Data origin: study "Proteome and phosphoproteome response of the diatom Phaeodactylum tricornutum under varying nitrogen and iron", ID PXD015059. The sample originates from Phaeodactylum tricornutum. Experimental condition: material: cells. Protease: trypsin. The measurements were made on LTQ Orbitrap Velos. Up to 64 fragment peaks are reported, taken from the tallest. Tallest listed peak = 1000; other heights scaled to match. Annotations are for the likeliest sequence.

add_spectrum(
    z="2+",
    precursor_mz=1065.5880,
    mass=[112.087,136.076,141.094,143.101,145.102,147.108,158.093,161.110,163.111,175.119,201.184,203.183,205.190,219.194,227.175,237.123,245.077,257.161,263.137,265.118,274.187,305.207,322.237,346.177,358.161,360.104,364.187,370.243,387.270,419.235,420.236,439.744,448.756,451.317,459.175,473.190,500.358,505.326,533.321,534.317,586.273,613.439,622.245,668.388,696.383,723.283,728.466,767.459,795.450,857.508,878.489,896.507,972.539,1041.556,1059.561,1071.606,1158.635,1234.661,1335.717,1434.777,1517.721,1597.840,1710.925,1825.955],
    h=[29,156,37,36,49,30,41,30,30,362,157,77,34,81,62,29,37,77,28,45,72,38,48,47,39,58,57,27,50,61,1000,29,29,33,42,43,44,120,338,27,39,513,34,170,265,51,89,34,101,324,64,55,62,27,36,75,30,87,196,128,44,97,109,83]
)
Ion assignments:
112.087	imm R-NH3
136.076	imm Y
158.093	y1-NH3
175.119	y1
227.175	int. LL
237.123	int. TY-CO
245.077	int. DE
257.161	y2-NH3
263.137	int. YV
265.118	int. TY
274.187	y2
346.177	int. YVT-H2O
358.161	int. EDL
360.104	int. DED
364.187	int. YVT
370.243	y3-NH3
387.270	y3
420.236	b1
473.190	int. DEDL
500.358	y4
505.326	a2
533.321	b2
613.439	y5
668.388	a3
696.383	b3
728.466	y6
767.459	a4
795.450	b4
857.508	y7
878.489	b5-H2O
896.507	b5
972.539	y8
1041.556	b6-H2O
1059.561	b6
1071.606	y9
1158.635	b7
1234.661	y10
1335.717	y11
1434.777	y12
1517.721	b10
1597.840	y13
1710.925	y14
Best hit: [iTRAQ8plex]-DLYVTYVDEDLLIVR
How sure: 99%
Modifications: an iTRAQ 8-plex tag on the N-terminus
Elemental formula: C91[13C]7H156N21[15N]O30
Calculated mass: 2129.1563 Da
Cleavages seen: 14 of 14
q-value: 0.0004
Species: Phaeodactylum tricornutum
Precursor neutral mass: 2129.161 Da
Stretches of unproven order: none